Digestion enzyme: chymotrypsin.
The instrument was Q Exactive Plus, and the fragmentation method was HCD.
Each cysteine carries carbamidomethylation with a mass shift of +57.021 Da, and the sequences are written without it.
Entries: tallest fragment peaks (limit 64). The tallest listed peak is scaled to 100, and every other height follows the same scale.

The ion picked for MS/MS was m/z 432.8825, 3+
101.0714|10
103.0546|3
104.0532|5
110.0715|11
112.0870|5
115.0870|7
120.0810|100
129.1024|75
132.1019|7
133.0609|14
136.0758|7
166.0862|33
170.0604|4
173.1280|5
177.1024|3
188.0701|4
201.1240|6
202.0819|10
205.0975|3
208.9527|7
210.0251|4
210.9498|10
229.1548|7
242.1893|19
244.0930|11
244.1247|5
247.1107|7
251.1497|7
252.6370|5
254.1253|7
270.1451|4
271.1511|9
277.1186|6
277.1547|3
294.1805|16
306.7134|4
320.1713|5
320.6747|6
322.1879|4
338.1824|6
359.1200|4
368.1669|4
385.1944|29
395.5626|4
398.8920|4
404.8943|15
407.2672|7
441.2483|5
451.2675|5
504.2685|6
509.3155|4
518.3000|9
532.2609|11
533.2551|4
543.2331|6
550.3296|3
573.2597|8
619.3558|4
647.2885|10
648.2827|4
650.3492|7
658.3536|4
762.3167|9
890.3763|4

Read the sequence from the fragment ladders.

Neutral mass 1295.626 Da (precursor m/z 432.8825, 3+).

y series, C-terminal end first, starting from the mass of water plus a proton (19.018):
y1 166.0862: +147.0684 = F
y2 294.1805: +128.0943 = K
y3 407.2672: +113.0867 = L/I
y5 650.3492: +243.0820 = a gap (could be D + Q, or E + N, or G + W, in either order)
Delta (MH+ - last y): 646.28 = a gap that this step does not resolve

b series, N-terminal end first, starting from the mass of a proton (1.007):
b2 271.1511: +270.1438 = a gap (could be N + R, in either order)
b3 385.1944: +114.0433 = N
b4 532.2609: +147.0665 = F
b5 647.2885: +115.0276 = D
b6 762.3167: +115.0282 = D
b7 890.3763: +128.0596 = Q
From the final b ion to the full peptide (MH+, water subtracted): 388.25 = a gap that this step does not resolve

These steps get as far as [270.1438]NFDDQLKF, leaving the gaps open. Leu and Ile weigh the same, so both are written L.

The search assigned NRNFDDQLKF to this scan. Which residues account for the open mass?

The gap of 270.1438 is NR, calculated 270.144.
The whole peptide comes to 1295.626 Da, against 1295.626 measured.

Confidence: high
Matched peaks:
* 101.0714 = imm(Q)
* 112.0870 = imm(R-NH3)
* 120.0810 = imm(F)
* 166.0862 = y1+
* 244.0930 = DQ internal
* 254.1253 = b2-NH3+
* 271.1511 = b2+
* 277.1547 = y2-NH3+
* 294.1805 = y2+
* 359.1200 = DDQ internal
* 368.1669 = b3-NH3+
* 385.1944 = b3+
* 407.2672 = y3+
* 504.2685 = a4+
* 518.3000 = y4-NH3+
* 532.2609 = b4+
* 647.2885 = b5+
* 650.3492 = y5+
* 762.3167 = b6+
* 890.3763 = b7+